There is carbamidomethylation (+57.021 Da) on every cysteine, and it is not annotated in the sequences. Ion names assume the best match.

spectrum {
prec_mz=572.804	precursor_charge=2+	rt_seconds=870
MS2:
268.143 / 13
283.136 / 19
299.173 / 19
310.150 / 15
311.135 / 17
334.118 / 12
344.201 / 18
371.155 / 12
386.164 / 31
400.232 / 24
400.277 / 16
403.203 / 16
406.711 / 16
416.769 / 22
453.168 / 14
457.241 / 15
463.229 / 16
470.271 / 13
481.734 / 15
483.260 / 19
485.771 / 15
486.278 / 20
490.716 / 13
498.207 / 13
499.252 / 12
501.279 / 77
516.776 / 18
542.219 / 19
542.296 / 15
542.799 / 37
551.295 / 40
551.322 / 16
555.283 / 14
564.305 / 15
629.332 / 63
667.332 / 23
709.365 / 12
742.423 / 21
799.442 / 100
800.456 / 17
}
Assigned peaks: int. GLQ at 299.17, b4-NH3 at 386.16, y3 at 400.23, int. K(carb)GLQ at 470.27, y8^2 at 485.77, b5-NH3 at 499.25, y4 at 501.28, y5 at 629.33, y6 at 742.42, y7 at 799.44
Leading candidate: SSK(carb)GLQTPQR (90%)
Modified residues: carbamylation on K3
Chemical formula: C46H81N17O17
Theoretical neutral mass: 1143.5996 Da
Bonds covered: 6 of 9
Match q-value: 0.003
Measured neutral mass: 1143.593 Da
Order taken from the database: P8-R10

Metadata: The digesting enzyme was trypsin. Mass spectrometer: maXis.